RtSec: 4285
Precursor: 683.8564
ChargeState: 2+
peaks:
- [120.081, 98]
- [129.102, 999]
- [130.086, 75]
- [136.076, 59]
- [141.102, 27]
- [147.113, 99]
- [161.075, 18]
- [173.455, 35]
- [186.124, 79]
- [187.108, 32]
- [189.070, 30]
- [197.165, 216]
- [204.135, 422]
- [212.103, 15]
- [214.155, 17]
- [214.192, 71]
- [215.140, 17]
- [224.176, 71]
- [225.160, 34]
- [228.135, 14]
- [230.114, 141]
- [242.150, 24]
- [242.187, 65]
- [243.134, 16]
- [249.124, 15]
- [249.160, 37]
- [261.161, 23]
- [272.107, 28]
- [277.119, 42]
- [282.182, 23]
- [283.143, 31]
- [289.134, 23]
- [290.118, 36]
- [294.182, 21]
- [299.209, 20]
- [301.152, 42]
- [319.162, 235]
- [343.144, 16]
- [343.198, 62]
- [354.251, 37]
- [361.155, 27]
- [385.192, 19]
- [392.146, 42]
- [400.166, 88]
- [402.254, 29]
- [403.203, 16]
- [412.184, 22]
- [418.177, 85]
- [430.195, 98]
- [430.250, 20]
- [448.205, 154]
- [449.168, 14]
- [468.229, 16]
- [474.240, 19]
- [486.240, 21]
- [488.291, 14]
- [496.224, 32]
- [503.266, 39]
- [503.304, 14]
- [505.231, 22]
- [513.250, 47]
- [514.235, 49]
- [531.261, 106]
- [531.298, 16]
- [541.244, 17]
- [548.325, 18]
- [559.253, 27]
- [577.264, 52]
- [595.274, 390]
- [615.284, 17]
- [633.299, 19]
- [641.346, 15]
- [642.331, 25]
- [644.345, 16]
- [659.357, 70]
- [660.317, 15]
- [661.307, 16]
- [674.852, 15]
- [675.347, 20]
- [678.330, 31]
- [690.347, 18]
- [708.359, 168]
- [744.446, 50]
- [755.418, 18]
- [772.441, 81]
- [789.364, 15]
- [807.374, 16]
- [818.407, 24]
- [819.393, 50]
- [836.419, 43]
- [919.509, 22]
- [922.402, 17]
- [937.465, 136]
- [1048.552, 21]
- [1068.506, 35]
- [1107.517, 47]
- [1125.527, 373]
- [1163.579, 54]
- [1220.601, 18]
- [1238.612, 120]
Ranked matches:
- KIGMTQIFEDGK (confidence 99%)
Modifications: none; Molecular formula: C60H99N15O19S; Backbone bonds with an ion: 11 of 11; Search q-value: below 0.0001; Organism: Fusobacterium nucleatum; Precursor neutral mass: 1365.698 Da
Peaks accounted for: 120.081 = Imm-F, 129.102 = y1-H2O, 130.086 = y1-NH3, 147.113 = y1, 161.075 = internal GM-CO, 186.124 = y2-H2O, 187.108 = y2-NH3, 189.070 = internal GM, 204.135 = y2, 212.103 = internal TQ-H2O, 214.155 = internal QI-CO, 214.192 = a2, 224.176 = b2-H2O, 225.160 = b2-NH3, 230.114 = internal TQ, 242.150 = internal QI, 242.187 = b2, 249.124 = internal FE-CO, 261.161 = internal IF, 272.107 = internal GMT-H2O, 277.119 = internal FE, 282.182 = b3-NH3, 290.118 = internal GMT, 299.209 = b3, 301.152 = y3-H2O, 319.162 = y3, 343.144 = internal MTQ-H2O, 343.198 = internal TQI, 361.155 = internal MTQ, 392.146 = internal FED, 402.254 = a4, 403.203 = internal IGMT, 418.177 = internal GMTQ, 430.195 = y4-H2O, 430.250 = b4, 448.205 = y4, 449.168 = internal FEDG, 474.240 = internal MTQI, 503.304 = a5, 505.231 = internal IFED, 531.298 = b5, 577.264 = y5-H2O, 595.274 = y5, 641.346 = b6-H2O, 642.331 = b6-NH3, 659.357 = b6, 674.852 = parent-H2O 2+, 675.347 = parent-NH3 2+, 690.347 = y6-H2O, 708.359 = y6, 744.446 = a7, 755.418 = b7-NH3, 772.441 = b7, 818.407 = y7-H2O, 819.393 = y7-NH3, 836.419 = y7, 919.509 = b8, 937.465 = y8, 1048.552 = b9, 1068.506 = y9, 1107.517 = y10-H2O, 1125.527 = y10, 1163.579 = b10, 1220.601 = b11, 1238.612 = y11

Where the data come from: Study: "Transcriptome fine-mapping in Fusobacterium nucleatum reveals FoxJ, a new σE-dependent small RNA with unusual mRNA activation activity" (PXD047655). The material is from Fusobacterium nucleatum subsp. nucleatum ATCC 23726. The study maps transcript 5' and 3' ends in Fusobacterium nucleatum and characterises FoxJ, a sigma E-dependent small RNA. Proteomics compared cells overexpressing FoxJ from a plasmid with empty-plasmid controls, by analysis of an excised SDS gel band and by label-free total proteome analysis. The sample: strain: ATCC 23726; material: cells; genome: NZ_CP028109.1. The digesting enzyme was trypsin. The peptide ions were fragmented by HCD; the mass spectrometer was Orbitrap Fusion.